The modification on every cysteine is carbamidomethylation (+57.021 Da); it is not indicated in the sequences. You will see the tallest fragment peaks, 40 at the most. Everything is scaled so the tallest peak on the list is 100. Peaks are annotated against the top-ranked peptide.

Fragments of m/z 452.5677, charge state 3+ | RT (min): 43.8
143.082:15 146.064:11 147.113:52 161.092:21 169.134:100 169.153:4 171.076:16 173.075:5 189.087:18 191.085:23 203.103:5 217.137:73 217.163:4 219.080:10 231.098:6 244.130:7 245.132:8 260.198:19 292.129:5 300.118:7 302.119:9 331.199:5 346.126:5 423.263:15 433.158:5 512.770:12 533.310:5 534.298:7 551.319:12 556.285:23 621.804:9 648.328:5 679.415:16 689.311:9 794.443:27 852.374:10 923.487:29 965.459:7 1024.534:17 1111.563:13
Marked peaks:
147.113	y1
260.198	y2
423.263	y3
551.319	y4
679.415	y5
794.443	y6
923.487	y7
1024.534	y8
512.770	y8^2
1111.563	y9
556.285	y9^2
621.804	y10^2
245.132	b2
533.310	y4-H2O
534.298	y4-NH3
217.137	a2
161.092	internal ST-CO
171.076	internal ST-H2O
189.087	internal ST
191.085	internal MS-CO
203.103	internal TE-CO
219.080	internal MS
231.098	internal TE
244.130	internal DK
292.129	internal QY
346.126	internal TED
433.158	internal STED
Candidate: IMSTEDKQYLK
Reliability: 0.99
Close rivals: -
Formula: C59H98N14O20S; Calculated monoisotopic mass: 1354.6803 Da; Mass error: +0.7 ppm; Explained intensity: 70%; Bonds covered: 10 of 10; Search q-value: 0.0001; Measured neutral mass: 1354.681 Da; Order taken from the database: none

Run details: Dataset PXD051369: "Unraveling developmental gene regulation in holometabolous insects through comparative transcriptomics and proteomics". The sample was sourced from Bombyx mori. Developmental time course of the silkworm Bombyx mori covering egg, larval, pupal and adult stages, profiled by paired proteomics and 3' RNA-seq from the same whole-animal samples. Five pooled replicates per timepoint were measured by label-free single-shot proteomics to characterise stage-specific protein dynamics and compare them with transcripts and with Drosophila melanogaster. Recorded for this sample: material: whole animal; time: egg, freshly laid (white); stage: egg. The protease here was trypsin. Recorded with HCD fragmentation (instrument: Orbitrap Exploris 480).